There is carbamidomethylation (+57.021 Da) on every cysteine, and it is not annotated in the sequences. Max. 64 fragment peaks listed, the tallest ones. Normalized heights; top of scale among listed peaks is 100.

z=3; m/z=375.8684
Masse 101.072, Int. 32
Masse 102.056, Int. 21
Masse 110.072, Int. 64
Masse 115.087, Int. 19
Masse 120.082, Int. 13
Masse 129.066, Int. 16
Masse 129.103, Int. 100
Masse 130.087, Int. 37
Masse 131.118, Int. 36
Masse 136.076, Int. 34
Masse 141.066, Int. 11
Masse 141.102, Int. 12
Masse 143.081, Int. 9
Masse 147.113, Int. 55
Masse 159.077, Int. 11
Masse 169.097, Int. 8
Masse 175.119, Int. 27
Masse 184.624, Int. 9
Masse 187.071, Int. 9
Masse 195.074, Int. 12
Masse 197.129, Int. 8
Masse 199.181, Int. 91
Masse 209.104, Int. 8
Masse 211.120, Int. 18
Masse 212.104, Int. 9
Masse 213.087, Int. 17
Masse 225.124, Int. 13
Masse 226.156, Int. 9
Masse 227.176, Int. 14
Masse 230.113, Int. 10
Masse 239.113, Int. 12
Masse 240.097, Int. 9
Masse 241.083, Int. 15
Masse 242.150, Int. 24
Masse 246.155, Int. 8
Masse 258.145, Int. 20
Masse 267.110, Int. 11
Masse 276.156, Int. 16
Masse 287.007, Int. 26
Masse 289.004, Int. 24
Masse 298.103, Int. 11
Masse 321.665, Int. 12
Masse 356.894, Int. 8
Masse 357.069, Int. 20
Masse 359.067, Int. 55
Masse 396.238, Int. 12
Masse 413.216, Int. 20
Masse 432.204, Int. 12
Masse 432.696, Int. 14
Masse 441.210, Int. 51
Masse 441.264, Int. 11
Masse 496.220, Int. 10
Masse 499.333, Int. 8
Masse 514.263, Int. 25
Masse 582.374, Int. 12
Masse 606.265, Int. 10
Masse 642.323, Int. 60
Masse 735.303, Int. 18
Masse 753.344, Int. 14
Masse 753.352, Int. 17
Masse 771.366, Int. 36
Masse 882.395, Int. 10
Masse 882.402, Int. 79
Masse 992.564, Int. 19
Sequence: LLQEGATHEK
Chance of being right: 0.99
Alternatives: none close
Formula: C48H80N14O17 | Monoisotopic mass: 1124.5826 Da | Error: +0.7 ppm | Share of listed intensity explained: 49% | Organism: Trypanosoma brucei | Residues the ladder does not order: G5-A6
Peak assignments: [(101.072, "imm(Q)"), (102.056, "imm(E)"), (110.072, "imm(H)"), (129.103, "y1-H2O"), (130.087, "y1-NH3"), (147.113, "y1"), (199.181, "a2"), (212.104, "internal GAT-H2O"), (227.176, "b2"), (230.113, "internal GAT"), (258.145, "y2-H2O"), (276.156, "y2"), (321.665, "y6²⁺"), (413.216, "y3"), (441.210, "y8-H2O²⁺"), (514.263, "y4"), (642.323, "y6"), (753.352, "y7-H2O"), (771.366, "y7"), (882.395, "y8-NH3")]

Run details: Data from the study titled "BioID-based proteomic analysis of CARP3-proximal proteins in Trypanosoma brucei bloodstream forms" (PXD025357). Origin (species): Trypanosoma brucei. Experimental condition: material: cells; time: bloodstream form. The sample was digested using trypsin. Mass spectrometer: Q Exactive. Fragments with a clear isotope pattern were recalculated as singly charged ions.